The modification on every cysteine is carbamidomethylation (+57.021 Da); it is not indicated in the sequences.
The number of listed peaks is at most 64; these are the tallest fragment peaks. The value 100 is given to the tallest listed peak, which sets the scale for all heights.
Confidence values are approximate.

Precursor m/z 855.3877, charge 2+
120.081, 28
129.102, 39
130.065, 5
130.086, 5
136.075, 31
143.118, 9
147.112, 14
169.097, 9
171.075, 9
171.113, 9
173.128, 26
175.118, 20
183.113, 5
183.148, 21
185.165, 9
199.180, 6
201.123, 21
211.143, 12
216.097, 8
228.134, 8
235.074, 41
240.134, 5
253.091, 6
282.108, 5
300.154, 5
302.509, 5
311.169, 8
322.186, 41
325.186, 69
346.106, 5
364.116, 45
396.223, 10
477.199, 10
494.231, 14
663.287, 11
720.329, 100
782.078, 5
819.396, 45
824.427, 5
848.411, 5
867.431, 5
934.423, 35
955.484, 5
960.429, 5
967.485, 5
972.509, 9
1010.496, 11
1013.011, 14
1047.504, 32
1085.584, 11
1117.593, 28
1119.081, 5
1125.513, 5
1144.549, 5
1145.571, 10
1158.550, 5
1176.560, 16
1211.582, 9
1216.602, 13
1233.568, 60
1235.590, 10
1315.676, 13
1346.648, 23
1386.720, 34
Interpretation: M[Oxidation]SELGELDVPEGDFR
Conf.: 0.99
Other candidates: n/a
Modifications: oxidation on M1; Explained intensity: 48%; Neutral mass: 1708.761 Da; Residues the ladder does not order: M1-S2, G5-E6, P10-E11, G12-D13
Peak labels: [(120.081, "imm. F"), (143.118, "internal LG-28"), (171.075, "b2-64"), (171.113, "internal LG"), (175.118, "y1"), (235.074, "b2"), (300.154, "internal ELG"), (322.186, "y2"), (346.106, "b3-18"), (364.116, "b3"), (477.199, "b4"), (494.231, "y4"), (720.329, "y6"), (819.396, "y7"), (934.423, "y8"), (1047.504, "y9"), (1233.568, "y11"), (1346.648, "y12")]

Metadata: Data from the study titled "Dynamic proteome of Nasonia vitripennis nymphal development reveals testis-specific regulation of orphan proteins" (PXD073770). Species sampled: Nasonia vitripennis. Proteomic profiling of heads, legs and testes of Nasonia vitripennis males across four successive pupal stages (white, red-eyed white, bicolor, black nymph), with a focus on testis differentiation. Each tissue and stage was sampled as three independent pools of 64 wasps. The proteins were cleaved with trypsin. Instrument: Q Exactive HF.